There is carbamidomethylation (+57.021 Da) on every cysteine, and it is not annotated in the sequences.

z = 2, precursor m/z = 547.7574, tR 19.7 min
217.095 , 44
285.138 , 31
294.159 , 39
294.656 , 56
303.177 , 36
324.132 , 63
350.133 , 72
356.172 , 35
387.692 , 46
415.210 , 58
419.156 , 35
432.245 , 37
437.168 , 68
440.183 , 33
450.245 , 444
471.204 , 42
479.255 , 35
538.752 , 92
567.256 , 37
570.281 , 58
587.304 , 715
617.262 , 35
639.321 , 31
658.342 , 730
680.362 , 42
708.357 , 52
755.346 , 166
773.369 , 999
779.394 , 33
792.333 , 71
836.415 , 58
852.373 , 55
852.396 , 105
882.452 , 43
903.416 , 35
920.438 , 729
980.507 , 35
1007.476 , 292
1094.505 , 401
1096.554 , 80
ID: SSFDAHFQR (confident)
Precursor mass error: +5.6 ppm; Share of listed intensity explained: 81%; Cleavages seen: 7 of 8; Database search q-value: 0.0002; Observed mass: 1093.500 Da
Peak annotations:
217.095 , 44 "n/a"
285.138 , 31 "n/a"
294.159 , 39 "y4 2+"
294.656 , 56 "n/a"
303.177 , 36 "y2"
324.132 , 63 "int DAH"
350.133 , 72 "int SFD"
356.172 , 35 "int AHF"
387.692 , 46 "n/a"
415.210 , 58 "n/a"
419.156 , 35 "b4-H2O"
432.245 , 37 "n/a"
437.168 , 68 "b4"
440.183 , 33 "n/a"
450.245 , 444 "y3"
471.204 , 42 "n/a"
479.255 , 35 "n/a"
538.752 , 92 "precursor-H2O 2+"
567.256 , 37 "n/a"
570.281 , 58 "y4-NH3"
587.304 , 715 "y4"
617.262 , 35 "n/a"
639.321 , 31 "n/a"
658.342 , 730 "y5"
680.362 , 42 "n/a"
708.357 , 52 "n/a"
755.346 , 166 "n/a"
773.369 , 999 "y6"
779.394 , 33 "n/a"
792.333 , 71 "b7"
836.415 , 58 "n/a"
852.373 , 55 "n/a"
852.396 , 105 "n/a"
882.452 , 43 "n/a"
903.416 , 35 "y7-NH3"
920.438 , 729 "y7"
980.507 , 35 "n/a"
1007.476 , 292 "y8"
1094.505 , 401 "precursor"
1096.554 , 80 "n/a"

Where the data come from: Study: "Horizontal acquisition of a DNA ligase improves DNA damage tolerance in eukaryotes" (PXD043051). Source species: Adineta vaga. The sample: material: whole animal soluble protein extract. Proteins were proteolysed with trypsin. Mass spectrometer used: timsTOF Pro.